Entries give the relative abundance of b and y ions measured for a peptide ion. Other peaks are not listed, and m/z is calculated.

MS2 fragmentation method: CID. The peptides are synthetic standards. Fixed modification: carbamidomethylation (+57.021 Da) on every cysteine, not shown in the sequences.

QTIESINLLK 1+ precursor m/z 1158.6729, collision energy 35
373.281: 61 y3 / 472.240: 91 b4 / 487.324: 727 y4 / 559.272: 61 b5 / 600.408: 242 y5 /
672.356: 30 b6 / 687.440: 1000 y6 / 786.399: 121 b7 / 816.483: 364 y7 / 899.483: 273 b8 /
929.567: 242 y8 / 1012.567: 485 b9 / 1030.614: 121 y9

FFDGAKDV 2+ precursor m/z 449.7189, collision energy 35
233.113: 30 y2 / 295.144: 330 b2 / 361.208: 40 y3 / 376.185: 20 y7^2 / 391.179: 60 b7^2 /
410.171: 130 b3 / 432.245: 90 y4 / 489.267: 160 y5 / 538.230: 30 b5 / 604.294: 1000 y6 /
666.325: 30 b6 / 751.362: 60 y7 / 781.352: 60 b7

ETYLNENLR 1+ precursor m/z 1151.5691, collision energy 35
402.246: 280 y3 / 531.289: 90 y4 / 621.288: 20 b5 / 645.331: 40 y5 / 750.330: 40 b6 /
758.416: 80 y6 / 864.373: 30 b7 / 921.479: 110 y7 / 977.457: 40 b8 / 1022.527: 1000 y8

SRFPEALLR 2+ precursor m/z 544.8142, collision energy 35
175.119: 340 y1 / 236.666: 20 y4^2 / 244.140: 290 b2 / 288.203: 90 y2 / 344.674: 40 b6^2 /
349.713: 150 y6^2 / 391.209: 120 b3 / 401.287: 190 y3 / 423.248: 150 y7^2 / 457.758: 50 b8^2 /
472.324: 830 y4 / 488.262: 110 b4 / 501.298: 180 y8^2 / 601.367: 140 y5 / 617.304: 540 b5 /
688.341: 200 b6 / 698.420: 1000 y6 / 801.425: 500 b7 / 845.488: 820 y7 / 914.509: 550 b8

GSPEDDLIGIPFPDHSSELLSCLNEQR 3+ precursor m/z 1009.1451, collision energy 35
303.178: 23 y2 / 371.156: 23 b4 / 410.193: 105 y6^2 / 432.220: 23 y3 / 453.709: 12 y7^2 /
486.183: 23 b5 / 546.263: 58 y4 / 566.793: 23 y9^2 / 601.210: 35 b6 / 659.347: 70 y5 /
714.294: 58 b7 / 718.346: 12 y12^2 / 786.875: 81 y13^2 / 795.875: 23 b15^2 / 819.378: 116 y6 /
827.378: 151 b8 / 839.391: 23 b16^2 / 844.389: 70 y14^2 / 882.907: 35 b17^2 / 884.400: 128 b9 /
892.915: 326 y15^2 / 906.410: 267 y7 / 947.429: 81 b18^2 / 966.449: 116 y16^2 / 997.484: 174 b10 /
1014.976: 186 y17^2 / 1019.494: 93 y8 / 1060.513: 58 b20^2 / 1071.518: 186 y18^2 / 1094.536: 23 b11 /
1100.029: 1000 y19^2 / 1104.029: 35 b21^2 / 1132.578: 93 y9 / 1156.571: 244 y20^2 / 1184.044: 35 b22^2 /
1213.113: 35 y21^2 / 1240.586: 47 b23^2 / 1241.605: 58 b12 / 1261.620: 47 y10 / 1270.626: 105 y22^2 /
1297.608: 47 b24^2 / 1328.140: 35 y23^2 / 1348.653: 70 y11 / 1362.129: 23 b25^2 / 1392.661: 47 y24^2 /
1435.685: 58 y12 / 1441.187: 23 y25^2 / 1484.703: 12 y26^2 / 1572.744: 35 y13

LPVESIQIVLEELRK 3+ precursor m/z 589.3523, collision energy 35
211.144: 24 b2 / 394.237: 24 y6^2 / 416.298: 24 y3 / 439.255: 24 b4 / 443.771: 24 y7^2 /
500.314: 24 y8^2 / 545.341: 122 y4 / 620.885: 73 y10^2 / 664.401: 244 y11^2 / 674.383: 73 y5 /
728.922: 610 y12^2 / 767.430: 49 b7 / 778.456: 1000 y13^2 / 787.467: 98 y6 / 810.472: 49 b14^2 /
826.983: 463 y14^2 / 880.514: 49 b8 / 886.536: 24 y7 / 979.582: 49 b9

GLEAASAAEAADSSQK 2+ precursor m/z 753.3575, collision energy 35
275.171: 30 y2 / 300.155: 20 b3 / 362.203: 170 y3 / 371.193: 50 b4 / 442.230: 150 b5 /
449.235: 280 y4 / 529.262: 120 b6 / 564.262: 770 y5 / 600.299: 270 b7 / 603.784: 10 y13^2 /
635.299: 580 y6 / 668.305: 80 y14^2 / 671.336: 300 b8 / 706.337: 670 y7 / 800.378: 350 b9 /
835.379: 750 y8 / 871.416: 410 b10 / 906.416: 1000 y9 / 942.453: 560 b11 / 977.453: 400 y10 /
1057.480: 320 b12 / 1064.485: 640 y11 / 1135.523: 180 y12 / 1144.512: 240 b13 / 1206.560: 110 y13 /
1231.544: 50 b14 / 1335.602: 10 y14 / 1359.602: 100 b15

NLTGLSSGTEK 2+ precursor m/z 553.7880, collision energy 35
228.134: 280 b2 / 329.182: 100 b3 / 377.203: 30 y3 / 386.203: 20 b4 / 434.225: 50 y4 /
440.225: 30 y9^2 / 496.767: 30 y10^2 / 499.287: 110 b5 / 521.257: 110 y5 / 586.320: 50 b6 /
608.289: 240 y6 / 673.352: 20 b7 / 721.373: 70 y7 / 778.394: 440 y8 / 831.421: 10 b9 /
879.442: 1000 y9 / 960.463: 20 b10

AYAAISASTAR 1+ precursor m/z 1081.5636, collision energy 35
306.145: 326 b3 / 347.204: 349 y3 / 377.182: 791 b4 / 434.236: 488 y4 / 490.266: 442 b5 /
505.273: 442 y5 / 577.298: 395 b6 / 592.305: 651 y6 / 648.335: 465 b7 / 705.389: 768 y7 /
735.367: 163 b8 / 776.426: 837 y8 / 836.415: 116 b9 / 847.463: 1000 y9 / 907.452: 233 b10 /
1010.527: 372 y10

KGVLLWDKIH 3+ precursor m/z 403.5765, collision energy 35
156.077: 180 y1 / 186.124: 10 b2 / 199.132: 50 y3^2 / 256.645: 90 y4^2 / 269.161: 80 y2 /
285.192: 30 b3 / 349.223: 440 b6^2 / 397.256: 120 y3 / 398.276: 1000 b4 / 406.227: 20 y6^2 /
462.769: 80 y7^2 / 511.360: 410 b5 / 512.283: 900 y4 / 527.326: 140 b9^2 / 540.814: 830 y9^2 /
697.440: 30 b6 / 698.362: 340 y5 / 811.446: 40 y6 / 812.466: 40 b7 / 924.530: 20 y7

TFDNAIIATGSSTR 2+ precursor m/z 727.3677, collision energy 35
249.123: 20 b2 / 276.167: 20 y2 / 363.199: 60 y3 / 364.150: 40 b3 / 450.231: 110 y4 /
478.193: 20 b4 / 507.252: 380 y5 / 549.230: 170 b5 / 603.310: 10 y12^2 / 608.300: 430 y6 /
662.314: 250 b6 / 679.337: 730 y7 / 775.398: 170 b7 / 792.421: 1000 y8 / 846.436: 110 b8 /
905.505: 470 y9 / 947.483: 110 b9 / 976.542: 70 y10 / 1004.505: 40 b10 / 1090.585: 40 y11 /
1091.537: 70 b11 / 1205.612: 110 y12 / 1279.616: 10 b13